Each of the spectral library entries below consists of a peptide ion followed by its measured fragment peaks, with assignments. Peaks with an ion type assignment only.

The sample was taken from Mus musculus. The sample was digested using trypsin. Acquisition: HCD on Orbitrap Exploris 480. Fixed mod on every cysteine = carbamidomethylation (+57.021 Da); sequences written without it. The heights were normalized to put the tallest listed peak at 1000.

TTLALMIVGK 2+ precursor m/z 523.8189
(147.113 1000) y1, (187.108 874) y2-NH3, (844.532 805) y8,
(130.086 749) y1-NH3, (731.449 746) y7, (175.106 606) a2,
(129.102 509) y1-H2O, (203.103 477) b2, (660.412 428) y6,
(185.092 360) b2-H2O, (303.204 320) y3, (298.177 255) b3-H2O,
(547.328 219) y5, (204.134 215) y2, (416.287 166) y4
Estimated confidence: firm, 99%

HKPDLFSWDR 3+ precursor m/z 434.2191
(563.257 1000) y4, (120.081 611) imm F, (710.325 326) y5,
(476.225 315) y3, (175.119 281) y1, (110.071 245) imm H,
(266.162 151) b2, (239.624 134) b4(2+), (478.240 119) b4,
(290.147 111) y2, (591.326 107) b5, (460.231 70) b4-H2O,
(296.166 60) b5(2+), (428.212 59) parent-H2O(3+), (159.092 59) imm W,
(282.131 50) y4(2+), (287.162 50) b5-H2O(2+), (692.319 50) y5-H2O,
(246.124 47) internal-SW-CO, (213.087 45) internal-PD, (326.171 44) internal-PDL,
(274.120 34) internal-SW, (273.118 34) y2-NH3, (823.405 34) y6,
(545.244 33) y4-H2O
Estimated confidence: firm, 99%

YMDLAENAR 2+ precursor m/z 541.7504
(788.390 1000) y7, (136.076 642) imm Y, (267.116 493) a2,
(560.279 359) y5, (919.430 256) y8, (673.362 256) y6,
(175.119 216) y1, (410.139 159) b3, (489.243 118) y4,
(295.113 76) b2, (360.200 50) y3, (247.075 36) internal-MD
Estimated confidence: firm, 99%